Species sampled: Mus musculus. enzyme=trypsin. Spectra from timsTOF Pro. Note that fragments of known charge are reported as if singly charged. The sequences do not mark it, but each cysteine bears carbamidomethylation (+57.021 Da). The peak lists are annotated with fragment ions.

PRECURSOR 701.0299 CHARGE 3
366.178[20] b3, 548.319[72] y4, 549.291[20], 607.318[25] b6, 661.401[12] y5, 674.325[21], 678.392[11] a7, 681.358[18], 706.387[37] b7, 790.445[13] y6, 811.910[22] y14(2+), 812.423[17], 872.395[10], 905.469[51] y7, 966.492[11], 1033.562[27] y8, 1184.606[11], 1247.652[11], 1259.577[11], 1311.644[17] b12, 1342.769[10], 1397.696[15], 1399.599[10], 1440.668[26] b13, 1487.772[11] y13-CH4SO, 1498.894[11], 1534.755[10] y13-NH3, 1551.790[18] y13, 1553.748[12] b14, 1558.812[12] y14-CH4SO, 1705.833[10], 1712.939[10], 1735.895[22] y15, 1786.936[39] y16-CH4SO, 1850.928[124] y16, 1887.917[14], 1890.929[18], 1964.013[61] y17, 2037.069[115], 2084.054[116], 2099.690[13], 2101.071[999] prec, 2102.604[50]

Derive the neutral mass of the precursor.
That works out to 2100.068 Da: (m/z − 1.00728) × 3.

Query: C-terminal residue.
That is arginine (R).

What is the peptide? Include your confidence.
HLDIAGVM[Oxidation]TNKDEIPYLR
Assignment confidence: 99%

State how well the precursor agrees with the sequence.
The calculated m/z is 701.0297, so the error is +0.2 ppm.